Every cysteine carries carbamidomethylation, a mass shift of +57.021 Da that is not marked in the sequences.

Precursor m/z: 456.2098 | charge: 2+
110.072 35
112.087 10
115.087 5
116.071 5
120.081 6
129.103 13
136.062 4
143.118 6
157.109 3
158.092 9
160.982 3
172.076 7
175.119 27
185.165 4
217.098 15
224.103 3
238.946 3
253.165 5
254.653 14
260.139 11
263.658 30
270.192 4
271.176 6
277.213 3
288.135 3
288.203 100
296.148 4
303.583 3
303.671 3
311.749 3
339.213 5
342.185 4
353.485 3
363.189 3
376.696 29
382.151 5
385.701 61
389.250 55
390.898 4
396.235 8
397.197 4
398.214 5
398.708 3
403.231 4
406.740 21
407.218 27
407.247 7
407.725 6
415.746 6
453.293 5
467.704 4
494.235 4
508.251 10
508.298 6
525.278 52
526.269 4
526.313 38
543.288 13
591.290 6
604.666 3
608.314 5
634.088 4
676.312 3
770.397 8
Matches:
1. AS[Phospho]FHTIR (confidence 75%)
What each peak is: 175.119 -> y1 +R, 288.203 -> y2 +I, 389.250 -> y3 +T, 526.313 -> y4 +H, 263.658 -> y4²⁺, 157.109 -> y1-H2O, 158.092 -> y1-NH3, 270.192 -> y2-H2O, 271.176 -> y2-NH3, 508.298 -> y4-H2O, 254.653 -> y4-H2O²⁺, 288.135 -> b3-H3PO4, 407.218 -> precursor-H3PO4²⁺, 110.072 -> H immonium, 112.087 -> R-NH3 immonium, 120.081 -> F immonium, 407.725 -> precursor-H3PO4²⁺ 13C

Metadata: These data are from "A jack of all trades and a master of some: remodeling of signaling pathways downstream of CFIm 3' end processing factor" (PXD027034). The sample derives from Homo sapiens. Mass spectrometer used: Q Exactive HF.